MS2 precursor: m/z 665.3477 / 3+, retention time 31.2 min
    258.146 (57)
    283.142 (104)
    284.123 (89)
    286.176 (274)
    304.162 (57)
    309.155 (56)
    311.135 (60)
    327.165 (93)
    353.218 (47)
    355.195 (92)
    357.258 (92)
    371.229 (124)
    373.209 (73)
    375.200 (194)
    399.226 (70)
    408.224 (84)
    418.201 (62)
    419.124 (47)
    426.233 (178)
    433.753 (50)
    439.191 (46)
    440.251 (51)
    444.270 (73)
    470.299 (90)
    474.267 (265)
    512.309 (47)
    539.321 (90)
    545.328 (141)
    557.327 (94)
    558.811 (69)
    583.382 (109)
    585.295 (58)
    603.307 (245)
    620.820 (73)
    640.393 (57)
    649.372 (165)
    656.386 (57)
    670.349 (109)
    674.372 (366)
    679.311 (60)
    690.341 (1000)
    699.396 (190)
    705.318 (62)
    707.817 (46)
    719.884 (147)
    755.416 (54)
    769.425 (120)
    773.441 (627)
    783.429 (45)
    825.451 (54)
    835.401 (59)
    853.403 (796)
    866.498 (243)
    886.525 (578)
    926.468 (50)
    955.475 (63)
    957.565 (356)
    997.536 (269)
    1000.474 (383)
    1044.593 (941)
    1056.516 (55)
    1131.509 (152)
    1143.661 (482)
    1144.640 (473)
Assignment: EAGAQVVVALTHLTADQDR
Reliability: highly likely, 90%
Alternatives: none in contention
Modifications: none | Calculated monoisotopic mass: 1993.0229 Da | Precursor mass error: -0.8 ppm | Bonds covered: 9 of 18 | Protein match: 5`-nucleotidase (MXAN_5361, Q1D1G2) | Residues: 214-232 | Order not shown by the fragments: E1-Q5, H12-L13, T14-D16, Q17-R19
Fragment assignments:
m/z 311.135: b4-18
m/z 418.201: y3
m/z 439.191: b5-18
m/z 585.295: y10^2
m/z 620.820: y11^2
m/z 670.349: y12^2
m/z 705.318: y6
m/z 719.884: y13^2
m/z 769.425: y14^2
m/z 825.451: b9
m/z 955.475: y8
m/z 1056.516: y9
Another precursor seems to contribute: VKEILGPEMFYSEVAER/3 at m/z 666.34, with y2 304.162, y3 375.200, b4 470.299, y4 474.267, b5 583.382, y5 603.307, y6 690.341, y7 853.403, b8 866.498, b9 997.536, y8 1000.474

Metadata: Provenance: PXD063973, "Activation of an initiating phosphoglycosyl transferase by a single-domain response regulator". Sample organism: Myxococcus xanthus DK 1622. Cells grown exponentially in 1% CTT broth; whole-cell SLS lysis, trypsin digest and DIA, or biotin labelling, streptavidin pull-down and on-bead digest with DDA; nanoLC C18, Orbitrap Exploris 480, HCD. Sample details: strain: DK1622 background; material: cells. The peptides result from digestion with trypsin. Measured on Orbitrap Exploris 480 (HCD).